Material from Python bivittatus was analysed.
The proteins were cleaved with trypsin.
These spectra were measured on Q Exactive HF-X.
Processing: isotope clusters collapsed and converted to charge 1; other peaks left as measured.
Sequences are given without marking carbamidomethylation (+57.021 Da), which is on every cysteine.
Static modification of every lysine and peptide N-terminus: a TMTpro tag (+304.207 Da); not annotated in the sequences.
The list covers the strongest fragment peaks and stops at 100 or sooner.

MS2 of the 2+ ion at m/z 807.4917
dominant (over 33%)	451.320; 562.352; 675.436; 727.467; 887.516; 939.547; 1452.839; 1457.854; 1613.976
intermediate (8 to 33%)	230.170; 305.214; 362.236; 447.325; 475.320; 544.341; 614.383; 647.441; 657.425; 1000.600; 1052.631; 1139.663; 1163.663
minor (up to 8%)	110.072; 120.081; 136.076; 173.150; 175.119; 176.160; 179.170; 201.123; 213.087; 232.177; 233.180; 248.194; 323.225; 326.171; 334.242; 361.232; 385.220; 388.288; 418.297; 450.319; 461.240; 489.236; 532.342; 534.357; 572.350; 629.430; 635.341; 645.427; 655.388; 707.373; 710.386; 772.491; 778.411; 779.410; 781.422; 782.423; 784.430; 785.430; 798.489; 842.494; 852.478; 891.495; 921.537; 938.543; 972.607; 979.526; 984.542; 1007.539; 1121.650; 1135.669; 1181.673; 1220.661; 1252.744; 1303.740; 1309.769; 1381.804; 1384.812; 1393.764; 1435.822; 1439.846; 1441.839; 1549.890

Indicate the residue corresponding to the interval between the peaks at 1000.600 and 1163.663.
The distance between the peaks is 163.063, which fits the residue mass of tyrosine (Y), 163.063.

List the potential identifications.
1. GISLPDLYK (very strong)

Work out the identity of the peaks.
ion	m/z
imm. Y	136.08
int. IS	201.12
int. PD	213.09
intact tag	305.21
int. LPD	326.17
a1	334.24
b1	362.24
a2	447.33
y1	451.32
b2	475.32
int. PDLY	489.24
a3	534.36
b3-H2O	544.34
b3	562.35
y2	614.38
a4	647.44
b4-H2O	657.43
b4	675.44
y3	727.47
b5	772.49
p-H2O^2+	798.49
y4	842.49
b6	887.52
y5-H2O	921.54
y5	939.55
a7	972.61
b7	1000.60
y6	1052.63
y7-H2O	1121.65
a8	1135.67
y7	1139.66
b8	1163.66
y8	1252.74
p	1613.98